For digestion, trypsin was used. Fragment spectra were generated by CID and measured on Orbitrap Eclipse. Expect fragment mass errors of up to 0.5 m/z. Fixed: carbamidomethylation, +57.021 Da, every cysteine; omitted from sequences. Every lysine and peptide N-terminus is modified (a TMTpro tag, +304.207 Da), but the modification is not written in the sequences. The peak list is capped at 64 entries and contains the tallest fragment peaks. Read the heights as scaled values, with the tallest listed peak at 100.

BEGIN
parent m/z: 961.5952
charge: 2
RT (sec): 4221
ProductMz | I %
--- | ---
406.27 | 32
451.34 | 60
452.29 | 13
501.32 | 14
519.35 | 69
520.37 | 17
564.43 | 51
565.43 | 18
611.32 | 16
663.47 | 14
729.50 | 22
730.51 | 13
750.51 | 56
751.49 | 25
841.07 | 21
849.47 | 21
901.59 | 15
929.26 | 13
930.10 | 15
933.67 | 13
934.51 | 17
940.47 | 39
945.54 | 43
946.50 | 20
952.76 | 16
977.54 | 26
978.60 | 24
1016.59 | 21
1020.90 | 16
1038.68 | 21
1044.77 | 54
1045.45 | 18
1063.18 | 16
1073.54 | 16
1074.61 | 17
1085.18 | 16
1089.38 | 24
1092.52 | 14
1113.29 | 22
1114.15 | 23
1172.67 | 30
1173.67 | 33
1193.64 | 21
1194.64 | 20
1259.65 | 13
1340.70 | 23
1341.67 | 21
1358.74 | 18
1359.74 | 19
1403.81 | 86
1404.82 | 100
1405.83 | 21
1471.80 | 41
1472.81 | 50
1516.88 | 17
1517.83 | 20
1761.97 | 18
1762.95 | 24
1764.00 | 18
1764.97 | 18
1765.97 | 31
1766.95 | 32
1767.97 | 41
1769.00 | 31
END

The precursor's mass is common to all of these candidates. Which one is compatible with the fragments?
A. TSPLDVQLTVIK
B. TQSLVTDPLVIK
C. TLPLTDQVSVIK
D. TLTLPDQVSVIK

Candidate C.

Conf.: 99%
Annotated peaks:
406.27,b1
451.34,y1
452.29,y1 13C
501.32,b2-H2O
519.35,b2
520.37,b2 13C
564.43,y2
565.43,y2 13C
663.47,y3
729.50,b4
730.51,b4 13C
750.51,y4
751.49,y4 13C
849.47,y5
945.54,b6
946.50,b6 13C
952.76,p-H2O²⁺
977.54,y6
1073.54,b7
1074.61,y7-H2O
1092.52,y7
1172.67,b8
1193.64,y8
1194.64,y8 13C
1259.65,b9
1340.70,b10-H2O
1341.67,b10-H2O 13C
1358.74,b10
1359.74,b10 13C
1403.81,y10
1471.80,b11
1516.88,y11